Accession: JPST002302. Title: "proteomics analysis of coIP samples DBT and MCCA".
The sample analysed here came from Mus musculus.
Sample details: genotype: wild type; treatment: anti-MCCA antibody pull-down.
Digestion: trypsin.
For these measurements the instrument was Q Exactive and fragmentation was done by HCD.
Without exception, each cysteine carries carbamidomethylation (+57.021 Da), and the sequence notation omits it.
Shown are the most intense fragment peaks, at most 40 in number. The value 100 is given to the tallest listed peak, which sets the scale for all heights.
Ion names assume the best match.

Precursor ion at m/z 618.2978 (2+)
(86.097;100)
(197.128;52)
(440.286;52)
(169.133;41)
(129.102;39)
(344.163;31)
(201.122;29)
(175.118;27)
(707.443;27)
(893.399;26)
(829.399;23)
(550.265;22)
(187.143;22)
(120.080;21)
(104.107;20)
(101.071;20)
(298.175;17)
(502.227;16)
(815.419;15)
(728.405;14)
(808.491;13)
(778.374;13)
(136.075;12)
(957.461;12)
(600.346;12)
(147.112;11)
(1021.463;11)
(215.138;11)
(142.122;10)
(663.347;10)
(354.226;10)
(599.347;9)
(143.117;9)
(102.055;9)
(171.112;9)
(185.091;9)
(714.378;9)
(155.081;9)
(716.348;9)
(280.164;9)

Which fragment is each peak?
175.12: y1 +R
550.27: y4 +EM[+15.9949]V
663.35: y5 +L
778.37: y6 +D
893.40: y7 +D
1021.46: y8 +Q
215.14: b2 +LT
599.35: y5-CH4SO
714.38: y6-CH4SO
829.40: y7-CH4SO
957.46: y8-CH4SO
502.23: y8-H2O(2+)
197.13: b2-H2O
187.14: a2
86.10: immonium L/I
101.07: immonium Q
102.06: immonium E

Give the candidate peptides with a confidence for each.
LTQDDLEM[+15.9949]VR, probability 0.99

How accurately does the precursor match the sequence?
The expected m/z is 618.3005, making the error -4.3 ppm.

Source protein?
Titin (Ttn, A2ASS6), residues 33844 to 33853.

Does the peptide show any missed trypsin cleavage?
The peptide contains none.